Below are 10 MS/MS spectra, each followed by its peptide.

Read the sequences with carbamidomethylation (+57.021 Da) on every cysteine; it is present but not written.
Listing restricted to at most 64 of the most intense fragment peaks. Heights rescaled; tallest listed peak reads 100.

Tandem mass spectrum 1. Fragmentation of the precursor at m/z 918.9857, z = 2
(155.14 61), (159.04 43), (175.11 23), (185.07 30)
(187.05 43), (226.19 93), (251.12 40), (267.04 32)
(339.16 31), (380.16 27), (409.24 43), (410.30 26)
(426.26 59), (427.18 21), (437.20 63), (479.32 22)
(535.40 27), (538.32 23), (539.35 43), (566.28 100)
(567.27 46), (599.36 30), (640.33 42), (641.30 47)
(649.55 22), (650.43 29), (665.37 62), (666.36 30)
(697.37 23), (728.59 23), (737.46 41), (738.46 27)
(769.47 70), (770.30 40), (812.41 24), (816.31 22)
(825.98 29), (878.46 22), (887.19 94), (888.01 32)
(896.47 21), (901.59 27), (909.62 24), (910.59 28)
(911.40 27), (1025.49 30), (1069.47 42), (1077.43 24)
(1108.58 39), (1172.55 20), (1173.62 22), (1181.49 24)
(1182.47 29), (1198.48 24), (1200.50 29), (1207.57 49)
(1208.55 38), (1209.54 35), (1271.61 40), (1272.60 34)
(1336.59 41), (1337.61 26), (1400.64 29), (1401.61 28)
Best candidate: SVLHEVM[Oxidation]EQQTLSIAK[Label:13C(6)15N(2)]
Estimated confidence: almost certain, 99%
Also possible: none found
Matched intensity: 54%
Bonds covered: 14 of 15
Peak assignments: 155.14 y1, 226.19 y2, 339.16 y3, 426.26 y4, 539.35 y5, 640.33 y6, 896.47 y8, 1025.49 y9, 1172.55 y10, 1271.61 y11, 1400.64 y12, 769.47 y13²⁺, 825.98 y14²⁺, 187.05 b2, 437.20 b4, 566.28 b5, 665.37 b6, 812.41 b7, 1069.47 b9, 535.40 b9²⁺, 599.36 b10²⁺, 878.46 y8-H2O, 159.04 a2, 538.32 a5, 409.24 a4 or y4-NH3, 427.18 y4 13C, 567.27 b5 13C, 666.36 b6 13C, 1272.60 y11 13C, 1401.61 y12 13C

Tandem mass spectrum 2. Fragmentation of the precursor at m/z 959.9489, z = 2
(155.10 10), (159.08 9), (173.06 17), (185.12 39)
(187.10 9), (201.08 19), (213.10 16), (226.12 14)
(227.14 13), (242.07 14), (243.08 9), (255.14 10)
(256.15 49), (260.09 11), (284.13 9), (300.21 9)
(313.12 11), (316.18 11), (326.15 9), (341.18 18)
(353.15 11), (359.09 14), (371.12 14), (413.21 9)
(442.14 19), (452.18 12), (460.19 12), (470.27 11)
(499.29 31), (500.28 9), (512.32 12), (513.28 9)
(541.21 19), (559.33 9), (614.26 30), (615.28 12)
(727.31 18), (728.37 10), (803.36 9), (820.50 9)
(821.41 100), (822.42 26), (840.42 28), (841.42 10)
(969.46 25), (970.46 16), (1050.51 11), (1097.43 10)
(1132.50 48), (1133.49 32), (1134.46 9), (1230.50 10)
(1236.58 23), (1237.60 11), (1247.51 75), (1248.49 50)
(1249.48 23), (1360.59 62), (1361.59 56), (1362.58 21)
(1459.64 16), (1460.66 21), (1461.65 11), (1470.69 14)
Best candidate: AEDGSVIDYELIDQDAR[Label:13C(6)15N(4)]
Estimated confidence: almost certain, 99%
Also possible: none found
Matched intensity: 59%
Bonds covered: 14 of 16
Peak assignments: 185.12 y1, 256.15 y2, 371.12 y3, 499.29 y4, 614.26 y5, 727.31 y6, 840.42 y7, 969.46 y8, 1132.50 y9, 1247.51 y10, 1360.59 y11, 1459.64 y12, 201.08 b2, 316.18 b3, 460.19 b5, 559.33 b6, 353.15 y3-H2O, 1230.50 y10-NH3, 442.14 b5-H2O, 541.21 b6-H2O, 173.06 a2, 500.28 y4 13C, 615.28 y5 13C, 728.37 y6 13C, 841.42 y7 13C, 970.46 y8 13C, 1133.49 y9 13C, 1248.49 y10 13C, 1361.59 y11 13C

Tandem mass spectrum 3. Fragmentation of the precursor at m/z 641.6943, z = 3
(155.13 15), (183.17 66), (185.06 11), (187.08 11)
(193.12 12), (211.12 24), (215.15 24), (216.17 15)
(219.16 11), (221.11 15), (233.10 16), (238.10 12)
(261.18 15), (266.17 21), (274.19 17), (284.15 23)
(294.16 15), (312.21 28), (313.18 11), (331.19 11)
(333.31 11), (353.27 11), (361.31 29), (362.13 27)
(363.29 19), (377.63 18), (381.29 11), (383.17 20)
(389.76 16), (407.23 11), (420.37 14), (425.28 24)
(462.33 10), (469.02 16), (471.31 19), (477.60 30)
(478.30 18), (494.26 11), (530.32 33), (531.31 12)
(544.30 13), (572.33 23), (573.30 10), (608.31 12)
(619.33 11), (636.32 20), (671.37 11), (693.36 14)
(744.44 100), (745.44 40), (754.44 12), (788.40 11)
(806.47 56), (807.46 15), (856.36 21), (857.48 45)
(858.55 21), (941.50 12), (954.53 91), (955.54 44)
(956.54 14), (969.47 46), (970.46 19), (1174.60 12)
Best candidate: K[Label:13C(6)15N(2)]HSQFIGYPITLFVEK[Label:13C(6)15N(2)]
Estimated confidence: almost certain, 99%
Also possible: none found
Matched intensity: 49%
Bonds covered: 12 of 15
Peak assignments: 155.13 y1, 284.15 y2, 383.17 y3, 530.32 y4, 744.44 y6, 857.48 y7, 954.53 y8, 1174.60 y10, 274.19 b2, 361.31 b3, 636.32 b5, 806.47 b7, 969.47 b8, 619.33 b5-NH3, 788.40 b7-H2O, 608.31 a5, 531.31 y4 13C, 745.44 y6 13C, 807.46 b7 13C, 858.55 y7 13C, 955.54 y8 13C, 970.46 b8 13C

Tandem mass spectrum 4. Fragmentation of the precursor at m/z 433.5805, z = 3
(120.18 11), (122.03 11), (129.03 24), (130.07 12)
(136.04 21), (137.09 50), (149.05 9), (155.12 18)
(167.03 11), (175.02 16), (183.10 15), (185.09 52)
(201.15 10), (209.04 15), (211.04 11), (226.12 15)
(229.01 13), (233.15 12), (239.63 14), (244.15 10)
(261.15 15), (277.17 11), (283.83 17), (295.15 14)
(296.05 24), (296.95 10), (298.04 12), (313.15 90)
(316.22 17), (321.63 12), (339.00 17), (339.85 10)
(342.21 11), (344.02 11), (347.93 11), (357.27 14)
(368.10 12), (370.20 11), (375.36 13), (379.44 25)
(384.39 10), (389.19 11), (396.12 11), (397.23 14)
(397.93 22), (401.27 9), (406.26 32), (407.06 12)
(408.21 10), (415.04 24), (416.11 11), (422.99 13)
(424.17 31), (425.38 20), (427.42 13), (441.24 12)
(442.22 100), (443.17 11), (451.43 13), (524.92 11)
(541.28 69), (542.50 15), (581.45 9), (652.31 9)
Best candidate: K[Label:13C(6)15N(2)]K[Label:13C(6)15N(2)]LENEVEQR[Label:13C(6)15N(4)]
Estimated confidence: almost certain, 99%
Also possible: none found
Matched intensity: 31%
Bonds covered: 5 of 9
Peak assignments: 185.09 y1, 313.15 y2, 442.22 y3, 541.28 y4, 137.09 b2²⁺, 443.17 y3 13C

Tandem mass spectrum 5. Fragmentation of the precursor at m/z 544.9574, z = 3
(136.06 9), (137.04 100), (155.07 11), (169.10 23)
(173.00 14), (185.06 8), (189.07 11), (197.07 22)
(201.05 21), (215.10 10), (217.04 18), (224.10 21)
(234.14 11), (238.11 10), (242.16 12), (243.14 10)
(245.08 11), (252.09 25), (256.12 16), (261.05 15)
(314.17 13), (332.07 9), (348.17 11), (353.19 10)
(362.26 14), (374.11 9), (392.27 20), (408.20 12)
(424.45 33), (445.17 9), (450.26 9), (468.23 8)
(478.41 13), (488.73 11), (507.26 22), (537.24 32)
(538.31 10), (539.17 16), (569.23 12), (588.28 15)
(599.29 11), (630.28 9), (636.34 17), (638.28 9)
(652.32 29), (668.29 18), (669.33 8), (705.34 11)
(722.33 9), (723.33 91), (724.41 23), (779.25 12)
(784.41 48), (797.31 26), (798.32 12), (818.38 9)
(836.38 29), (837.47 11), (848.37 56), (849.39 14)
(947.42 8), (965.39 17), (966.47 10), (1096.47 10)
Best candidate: SK[Label:13C(6)15N(2)]AELMEISEDK[Label:13C(6)15N(2)]TK[Label:13C(6)15N(2)]
Estimated confidence: almost certain, 99%
Also possible: none found
Matched intensity: 48%
Bonds covered: 10 of 13
Peak assignments: 155.07 y1, 256.12 y2, 392.27 y3, 507.26 y4, 636.34 y5, 723.33 y6, 362.26 y6²⁺, 836.38 y7, 965.39 y8, 1096.47 y9, 224.10 b2, 537.24 b5, 668.29 b6, 797.31 b7, 137.04 y1-H2O, 238.11 y2-H2O, 705.34 y12²⁺ or y6-H2O, 539.17 precursor-H2O³⁺, 538.31 b5 13C, 669.33 b6 13C, 724.41 y6 13C, 798.32 b7 13C, 837.47 y7 13C, 966.47 y8 13C

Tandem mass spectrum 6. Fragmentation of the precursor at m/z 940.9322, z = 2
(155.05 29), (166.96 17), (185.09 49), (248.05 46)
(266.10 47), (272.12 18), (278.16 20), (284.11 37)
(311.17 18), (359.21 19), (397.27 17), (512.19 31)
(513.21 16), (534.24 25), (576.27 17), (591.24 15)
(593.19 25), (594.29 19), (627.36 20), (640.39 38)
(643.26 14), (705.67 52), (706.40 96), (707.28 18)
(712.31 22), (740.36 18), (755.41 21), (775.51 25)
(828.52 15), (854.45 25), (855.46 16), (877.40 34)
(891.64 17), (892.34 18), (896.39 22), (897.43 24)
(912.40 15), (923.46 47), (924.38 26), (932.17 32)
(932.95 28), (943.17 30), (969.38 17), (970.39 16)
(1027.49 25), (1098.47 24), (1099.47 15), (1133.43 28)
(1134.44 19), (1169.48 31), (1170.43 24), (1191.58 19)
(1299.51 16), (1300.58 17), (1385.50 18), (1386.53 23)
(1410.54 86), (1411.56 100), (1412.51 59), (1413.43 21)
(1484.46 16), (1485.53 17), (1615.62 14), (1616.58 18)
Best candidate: K[Label:13C(6)15N(2)]ETESEAEDNLDDLEK[Label:13C(6)15N(2)]
Estimated confidence: almost certain, 99%
Also possible: none found
Matched intensity: 35%
Bonds covered: 12 of 15
Peak assignments: 155.05 y1, 284.11 y2, 397.27 y3, 512.19 y4, 627.36 y5, 740.36 y6, 854.45 y7, 969.38 y8, 1098.47 y9, 1169.48 y10, 1385.50 y12, 1615.62 y14, 266.10 b2, 712.31 b6, 912.40 b8, 1027.49 b9, 1484.46 b13, 576.27 y10-H2O²⁺, 248.05 b2-H2O, 755.41 a7, 932.17 precursor-H2O²⁺, 855.46 y7 13C, 1099.47 y9 13C, 1170.43 y10 13C, 1485.53 b13 13C, 1616.58 y14 13C

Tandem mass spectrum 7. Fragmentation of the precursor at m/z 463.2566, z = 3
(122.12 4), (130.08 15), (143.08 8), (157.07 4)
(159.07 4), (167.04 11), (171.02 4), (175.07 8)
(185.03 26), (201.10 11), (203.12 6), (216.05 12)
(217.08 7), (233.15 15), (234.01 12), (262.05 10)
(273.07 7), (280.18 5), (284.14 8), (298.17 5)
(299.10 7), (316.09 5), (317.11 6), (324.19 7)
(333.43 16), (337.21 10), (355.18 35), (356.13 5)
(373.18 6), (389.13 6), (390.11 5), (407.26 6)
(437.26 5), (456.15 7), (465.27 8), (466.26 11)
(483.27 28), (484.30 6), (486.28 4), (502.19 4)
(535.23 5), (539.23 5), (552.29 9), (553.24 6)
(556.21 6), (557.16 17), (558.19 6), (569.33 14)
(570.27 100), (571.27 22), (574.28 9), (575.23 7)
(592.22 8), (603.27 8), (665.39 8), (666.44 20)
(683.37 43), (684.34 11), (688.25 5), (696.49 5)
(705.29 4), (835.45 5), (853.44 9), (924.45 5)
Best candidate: TTNFAGILSQGLR[Label:13C(6)15N(4)]
Estimated confidence: almost certain, 99%
Also possible: none found
Matched intensity: 58%
Bonds covered: 10 of 12
Peak assignments: 298.17 y2, 355.18 y3, 483.27 y4, 570.27 y5, 683.37 y6, 853.44 y8, 924.45 y9, 203.12 b2, 317.11 b3, 535.23 b5, 592.22 b6, 705.29 b7, 167.04 y1-H2O, 280.18 y2-H2O, 337.21 y3-H2O, 465.27 y4-H2O, 466.26 y4-NH3, 552.29 y5-H2O, 665.39 y6-H2O, 835.45 y8-H2O, 299.10 b3-H2O, 688.25 b7-NH3, 175.07 a2, 185.03 y1 or b2-H2O, 356.13 y3 13C, 484.30 y4 13C, 571.27 y5 13C, 684.34 y6 13C

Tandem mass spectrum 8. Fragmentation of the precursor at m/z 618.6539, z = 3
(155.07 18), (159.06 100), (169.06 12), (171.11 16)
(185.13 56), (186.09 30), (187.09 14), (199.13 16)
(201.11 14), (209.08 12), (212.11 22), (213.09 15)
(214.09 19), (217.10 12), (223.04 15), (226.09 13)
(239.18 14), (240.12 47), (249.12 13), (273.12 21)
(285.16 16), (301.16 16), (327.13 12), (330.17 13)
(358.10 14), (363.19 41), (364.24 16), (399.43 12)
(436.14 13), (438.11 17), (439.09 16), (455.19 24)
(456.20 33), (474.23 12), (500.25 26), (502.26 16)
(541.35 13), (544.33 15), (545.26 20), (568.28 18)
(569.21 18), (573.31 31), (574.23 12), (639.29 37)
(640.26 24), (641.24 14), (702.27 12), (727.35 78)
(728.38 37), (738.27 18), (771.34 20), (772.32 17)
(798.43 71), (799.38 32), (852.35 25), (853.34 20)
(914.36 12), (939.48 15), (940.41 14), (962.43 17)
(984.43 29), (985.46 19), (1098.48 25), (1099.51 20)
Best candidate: QQTDIAVNWAGGLHHAK[Label:13C(6)15N(2)]
Estimated confidence: almost certain, 99%
Also possible: none found
Matched intensity: 42%
Bonds covered: 9 of 16
Peak assignments: 155.07 y1, 226.09 y2, 363.19 y3, 500.25 y4, 727.35 y7, 798.43 y8, 984.43 y9, 1098.48 y10, 358.10 b3, 436.14 b8²⁺, 209.08 y2-NH3, 455.19 b4-H2O, 639.29 b6-H2O, 852.35 b8-H2O, 330.17 a3, 159.06 W immonium, 728.38 y7 13C, 985.46 y9 13C, 1099.51 y10 13C

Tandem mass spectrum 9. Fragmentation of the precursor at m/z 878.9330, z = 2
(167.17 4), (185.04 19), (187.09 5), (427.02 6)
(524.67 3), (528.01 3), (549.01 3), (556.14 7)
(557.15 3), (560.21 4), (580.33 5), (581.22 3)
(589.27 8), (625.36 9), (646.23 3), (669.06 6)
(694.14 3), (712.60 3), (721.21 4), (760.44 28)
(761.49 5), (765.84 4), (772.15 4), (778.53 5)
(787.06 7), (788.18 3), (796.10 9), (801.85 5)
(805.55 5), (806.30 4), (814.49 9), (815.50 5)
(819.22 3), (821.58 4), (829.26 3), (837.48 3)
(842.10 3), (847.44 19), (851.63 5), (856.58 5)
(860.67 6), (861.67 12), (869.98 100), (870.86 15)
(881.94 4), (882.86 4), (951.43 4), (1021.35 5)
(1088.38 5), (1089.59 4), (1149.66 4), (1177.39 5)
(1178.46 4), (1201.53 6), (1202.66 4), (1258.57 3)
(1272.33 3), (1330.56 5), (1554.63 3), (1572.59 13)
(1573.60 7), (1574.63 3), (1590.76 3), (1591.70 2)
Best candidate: R[Label:13C(6)15N(4)]MEELHNQEMQK[Label:13C(6)15N(2)]R[Label:13C(6)15N(4)]
Estimated confidence: almost certain, 99%
Also possible: none found
Matched intensity: 46%
Bonds covered: 7 of 12
Peak assignments: 185.04 y1, 580.33 y4, 951.43 y7, 1088.38 y8, 1201.53 y9, 1330.56 y10, 1590.76 y12, 796.10 y12²⁺, 427.02 b3, 556.14 b4, 806.30 b6, 1177.39 b9, 1572.59 b12, 819.22 y6-H2O, 1554.63 b12-H2O, 869.98 precursor-H2O²⁺, 557.15 b4 13C, 1178.46 b9 13C, 1202.66 y9 13C, 1591.70 y12 13C

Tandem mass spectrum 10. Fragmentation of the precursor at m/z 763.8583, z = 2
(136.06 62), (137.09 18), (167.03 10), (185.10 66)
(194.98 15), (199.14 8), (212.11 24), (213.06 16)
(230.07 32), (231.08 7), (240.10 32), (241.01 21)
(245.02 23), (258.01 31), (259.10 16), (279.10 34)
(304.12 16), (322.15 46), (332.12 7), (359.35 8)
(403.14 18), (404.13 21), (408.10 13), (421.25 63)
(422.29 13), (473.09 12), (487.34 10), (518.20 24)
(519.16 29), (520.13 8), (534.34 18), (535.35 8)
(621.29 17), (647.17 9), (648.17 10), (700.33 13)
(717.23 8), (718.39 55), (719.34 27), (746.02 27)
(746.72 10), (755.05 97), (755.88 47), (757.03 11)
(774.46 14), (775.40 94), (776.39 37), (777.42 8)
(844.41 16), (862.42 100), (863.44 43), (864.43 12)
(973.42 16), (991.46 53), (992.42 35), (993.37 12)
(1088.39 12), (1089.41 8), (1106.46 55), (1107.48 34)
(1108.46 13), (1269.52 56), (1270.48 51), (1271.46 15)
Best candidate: QEYDESGPSIVHR[Label:13C(6)15N(4)]
Estimated confidence: almost certain, 99%
Also possible: none found
Matched intensity: 76%
Bonds covered: 11 of 12
Peak assignments: 185.10 y1, 322.15 y2, 421.25 y3, 534.34 y4, 621.29 y5, 718.39 y6, 775.40 y7, 862.42 y8, 991.46 y9, 1106.46 y10, 1269.52 y11, 258.01 b2, 993.37 b9, 167.03 y1-H2O, 304.12 y2-H2O, 844.41 y8-H2O, 487.34 y9-H2O²⁺, 240.10 b2-H2O, 403.14 b3-H2O, 404.13 b3-NH3, 518.20 b4-H2O, 519.16 b4-NH3, 647.17 b5-H2O, 648.17 b5-NH3, 1088.39 b10-H2O, 230.07 a2, 700.33 y6-H2O or y12²⁺, 755.05 precursor-H2O²⁺, 136.06 Y immonium, 422.29 y3 13C, 520.13 b4-NH3 13C, 535.35 y4 13C, 719.34 y6 13C, 776.39 y7 13C, 863.44 y8 13C, 992.42 y9 13C, 1107.48 y10 13C, 1270.48 y11 13C

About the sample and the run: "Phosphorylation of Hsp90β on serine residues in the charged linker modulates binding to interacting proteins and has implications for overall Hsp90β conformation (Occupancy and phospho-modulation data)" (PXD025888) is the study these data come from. The biological material was derived from Homo sapiens. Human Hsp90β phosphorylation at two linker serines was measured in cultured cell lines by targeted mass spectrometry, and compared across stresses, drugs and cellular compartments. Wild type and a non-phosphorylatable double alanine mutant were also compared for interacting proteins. These spectra were measured on Orbitrap Fusion. Fragment m/z values are accurate only to about 0.5.